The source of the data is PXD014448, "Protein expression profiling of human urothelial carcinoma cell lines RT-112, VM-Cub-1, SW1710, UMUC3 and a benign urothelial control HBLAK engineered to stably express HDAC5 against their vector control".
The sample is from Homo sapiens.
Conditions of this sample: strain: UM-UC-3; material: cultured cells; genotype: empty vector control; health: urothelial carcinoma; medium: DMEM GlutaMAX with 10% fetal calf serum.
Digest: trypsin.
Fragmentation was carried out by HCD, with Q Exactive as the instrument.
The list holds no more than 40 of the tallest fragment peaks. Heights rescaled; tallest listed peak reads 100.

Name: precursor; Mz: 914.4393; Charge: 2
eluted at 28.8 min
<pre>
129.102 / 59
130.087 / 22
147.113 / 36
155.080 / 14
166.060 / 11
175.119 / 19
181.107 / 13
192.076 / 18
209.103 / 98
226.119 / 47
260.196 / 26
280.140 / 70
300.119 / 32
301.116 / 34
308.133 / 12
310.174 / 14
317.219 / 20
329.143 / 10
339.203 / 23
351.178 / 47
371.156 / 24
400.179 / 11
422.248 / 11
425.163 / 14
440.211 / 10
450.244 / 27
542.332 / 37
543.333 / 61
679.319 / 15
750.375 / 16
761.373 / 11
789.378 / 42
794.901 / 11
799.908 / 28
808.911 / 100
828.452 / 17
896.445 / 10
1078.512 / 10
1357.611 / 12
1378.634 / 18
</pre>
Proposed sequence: AHAAVWNAQEAQADFAK
Conf.: secure, 99%
Error: -3.3 ppm; Taxon: Homo sapiens; Neutral mass: 1826.864 Da; Order taken from the database: A1-H2, W6-N7, A8-Q9, A11-A16
Matched peaks:
ion	m/z
b2+	209.103
b3+	280.140
y1-H2O+	129.102
b4+	351.178
y1+	147.113
b5+	450.244
y1-NH3+	130.087
y12+	1378.634
b7+	750.375
a2+	181.107
a5+	422.248
y8++	440.211
b10+	1078.512
AQE internal	329.143